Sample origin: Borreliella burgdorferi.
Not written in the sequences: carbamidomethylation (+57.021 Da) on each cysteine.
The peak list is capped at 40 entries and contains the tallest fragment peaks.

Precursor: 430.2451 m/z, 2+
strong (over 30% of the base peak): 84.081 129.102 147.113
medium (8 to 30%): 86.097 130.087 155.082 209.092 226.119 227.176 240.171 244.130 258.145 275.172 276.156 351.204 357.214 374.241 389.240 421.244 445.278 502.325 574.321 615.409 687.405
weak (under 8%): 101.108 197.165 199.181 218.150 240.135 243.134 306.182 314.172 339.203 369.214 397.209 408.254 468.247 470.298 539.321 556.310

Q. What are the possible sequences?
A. {"KN[Deamidated]ILDQK": "90%"}

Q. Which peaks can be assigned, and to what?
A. 147.113 [y1]; 275.172 [y2]; 244.130 [b2]; 357.214 [b3]; 470.298 [b4]; 129.102 [y1-18]; 130.087 [y1-17]; 258.145 [y2-17]; 226.119 [b2-18]; 339.203 [b3-18]; 101.108 [a1]; 421.244 [parent-18(2+)]; 84.081 [imm K-17]; 86.097 [imm L/I]

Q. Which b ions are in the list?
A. b2, b3 and b4.